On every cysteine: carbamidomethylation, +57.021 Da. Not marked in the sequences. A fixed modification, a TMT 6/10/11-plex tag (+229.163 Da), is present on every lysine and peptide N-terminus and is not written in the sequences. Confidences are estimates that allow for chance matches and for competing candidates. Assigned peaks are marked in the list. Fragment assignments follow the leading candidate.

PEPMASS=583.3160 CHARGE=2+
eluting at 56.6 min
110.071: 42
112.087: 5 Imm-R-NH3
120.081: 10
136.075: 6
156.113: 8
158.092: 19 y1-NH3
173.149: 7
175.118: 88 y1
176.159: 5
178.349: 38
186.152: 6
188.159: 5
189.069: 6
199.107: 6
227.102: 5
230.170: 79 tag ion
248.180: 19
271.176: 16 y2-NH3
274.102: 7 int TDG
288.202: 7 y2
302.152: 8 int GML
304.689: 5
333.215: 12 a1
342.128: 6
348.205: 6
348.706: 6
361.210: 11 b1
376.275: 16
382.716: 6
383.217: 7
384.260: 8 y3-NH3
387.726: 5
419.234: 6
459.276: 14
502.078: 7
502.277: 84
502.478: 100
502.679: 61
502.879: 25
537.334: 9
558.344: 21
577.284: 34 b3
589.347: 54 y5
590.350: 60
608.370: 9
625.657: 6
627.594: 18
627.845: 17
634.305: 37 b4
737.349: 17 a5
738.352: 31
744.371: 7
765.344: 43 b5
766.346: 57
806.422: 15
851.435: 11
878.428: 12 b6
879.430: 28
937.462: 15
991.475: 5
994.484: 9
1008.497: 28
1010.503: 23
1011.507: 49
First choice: MTDGMLLR
P(correct): 99%
Modified residues: only the fixed ones
Chemical formula: C46[13C]4H89N12[15N]O14S2
Matched intensity: 33%
Cleavages seen: 6 of 7
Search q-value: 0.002
Neutral mass: 1164.617 Da
Residues whose order the peaks leave open: T2-D3

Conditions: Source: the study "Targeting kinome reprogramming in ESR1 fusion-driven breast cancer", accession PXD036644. Species in the dataset: Homo sapiens and Mus musculus. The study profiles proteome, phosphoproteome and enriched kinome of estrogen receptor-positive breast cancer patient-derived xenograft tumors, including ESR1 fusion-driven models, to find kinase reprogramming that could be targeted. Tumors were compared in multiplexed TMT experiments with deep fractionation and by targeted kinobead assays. The sample: material: patient-derived xenograft tumor; clinical group: ER-positive breast cancer; fraction: 04. Peptides were generated by digestion with trypsin. The measurements used LTQ Orbitrap as the mass spectrometer and HCD for fragmentation.